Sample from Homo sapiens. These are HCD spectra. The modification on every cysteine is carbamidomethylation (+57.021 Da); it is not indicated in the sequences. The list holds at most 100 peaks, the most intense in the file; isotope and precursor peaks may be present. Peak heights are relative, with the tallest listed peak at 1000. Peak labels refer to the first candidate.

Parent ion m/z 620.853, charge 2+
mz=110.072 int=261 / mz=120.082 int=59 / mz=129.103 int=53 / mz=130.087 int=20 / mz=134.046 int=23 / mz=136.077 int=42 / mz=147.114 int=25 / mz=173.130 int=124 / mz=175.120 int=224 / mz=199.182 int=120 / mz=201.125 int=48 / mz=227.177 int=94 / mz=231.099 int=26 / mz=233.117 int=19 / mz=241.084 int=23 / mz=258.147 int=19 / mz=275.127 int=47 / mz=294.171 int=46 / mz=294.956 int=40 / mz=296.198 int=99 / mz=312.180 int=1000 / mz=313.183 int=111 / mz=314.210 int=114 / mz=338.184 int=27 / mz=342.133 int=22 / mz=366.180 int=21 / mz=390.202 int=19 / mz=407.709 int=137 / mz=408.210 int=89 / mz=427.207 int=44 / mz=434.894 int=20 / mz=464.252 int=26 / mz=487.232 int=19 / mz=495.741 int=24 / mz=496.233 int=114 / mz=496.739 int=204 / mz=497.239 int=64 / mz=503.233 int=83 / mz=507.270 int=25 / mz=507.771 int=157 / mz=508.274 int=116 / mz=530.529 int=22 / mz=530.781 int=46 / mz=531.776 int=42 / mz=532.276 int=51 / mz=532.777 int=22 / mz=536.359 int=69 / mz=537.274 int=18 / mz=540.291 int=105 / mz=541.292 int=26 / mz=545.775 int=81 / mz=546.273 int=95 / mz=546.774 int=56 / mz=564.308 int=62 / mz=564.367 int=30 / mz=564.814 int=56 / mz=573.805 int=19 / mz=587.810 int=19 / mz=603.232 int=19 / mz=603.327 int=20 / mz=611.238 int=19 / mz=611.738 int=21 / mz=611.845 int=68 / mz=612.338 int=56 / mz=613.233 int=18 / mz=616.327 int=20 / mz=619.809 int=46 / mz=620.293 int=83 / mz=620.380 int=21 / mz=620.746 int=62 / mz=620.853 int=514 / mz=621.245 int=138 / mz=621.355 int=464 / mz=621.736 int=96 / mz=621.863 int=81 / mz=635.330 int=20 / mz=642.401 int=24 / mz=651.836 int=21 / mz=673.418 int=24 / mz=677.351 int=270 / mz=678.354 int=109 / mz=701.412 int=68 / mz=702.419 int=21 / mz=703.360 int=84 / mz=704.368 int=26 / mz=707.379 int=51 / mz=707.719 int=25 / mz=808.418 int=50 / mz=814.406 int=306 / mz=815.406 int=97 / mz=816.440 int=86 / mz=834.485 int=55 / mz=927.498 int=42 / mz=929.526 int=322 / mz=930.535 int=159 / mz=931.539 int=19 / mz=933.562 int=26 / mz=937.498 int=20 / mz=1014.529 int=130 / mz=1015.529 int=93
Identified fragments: 110.07 is imm H; 173.13 is internal-LS-CO; 175.12 is y1; 199.18 is a2; 201.13 is internal-LS; 227.18 is b2; 275.13 is internal-HH; 294.17 is y2-H2O; 296.20 is b3-H2O; 312.18 is y2; 313.18 is y2 isotope; 314.21 is b3; 338.18 is internal-SIH; 366.18 is internal-HLD; 407.71 is y6++; 408.21 is y6++ isotope; 427.21 is y3; 464.25 is y7++; 507.77 is y8++; 508.27 is y8++ isotope; 540.29 is y4; 541.29 is y4 isotope; 564.31 is y9++; 564.81 is y9++ isotope; 611.85 is p-H2O++; 612.34 is p-NH3++; 620.85 is p++; 621.36 is p++ isotope; 673.42 is a6; 677.35 is y5; 678.35 is y5 isotope; 701.41 is b6; 702.42 is b6 isotope; 814.41 is y6; 815.41 is y6 isotope; 927.50 is y7; 929.53 is b8; 930.54 is b8 isotope; 931.54 is b8 2nd isotope; 1014.53 is y8; 1015.53 is y8 isotope
Assignment: ILSIHHLDHR - 99%
Theoretical neutral mass: 1239.6836 Da
Bond coverage: 9 of 9
Source protein: Protein kinase C-binding protein NELL2 (NELL2, Q99435)
Protein's organism: Homo sapiens
Precursor neutral mass: 1239.691 Da